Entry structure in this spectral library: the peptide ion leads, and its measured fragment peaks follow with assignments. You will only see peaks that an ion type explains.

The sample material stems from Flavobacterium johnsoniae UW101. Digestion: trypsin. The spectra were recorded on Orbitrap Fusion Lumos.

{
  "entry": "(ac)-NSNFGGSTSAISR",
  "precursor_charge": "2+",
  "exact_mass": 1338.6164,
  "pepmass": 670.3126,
  "peakList": [[120.080, 4, "imm(F)"], [129.065, 6, "a1"], [157.060, 2, "b1"], [175.118, 5, "y1"], [202.082, 3, "internal SN"], [216.097, 4, "a2"], [226.081, 21, "b2-H2O"], [244.092, 7, "b2"], [262.150, 10, "y2"], [330.140, 3, "a3"], [340.124, 10, "b3-H2O"], [341.108, 5, "b3-NH3"], [358.135, 15, "b3"], [375.234, 4, "y3"], [446.271, 5, "y4"], [487.193, 2, "b4-H2O"], [505.203, 4, "b4"], [533.303, 9, "y5"], [634.350, 13, "y6"], [721.382, 12, "y7"], [778.403, 29, "y8"], [817.414, 5, "y9-H2O"], [835.424, 100, "y9"], [982.491, 47, "y10"], [1079.508, 10, "y11-NH3"], [1096.534, 25, "y11"], [1166.540, 2, "y12-NH3"]]
}
Assignment confidence: fairly high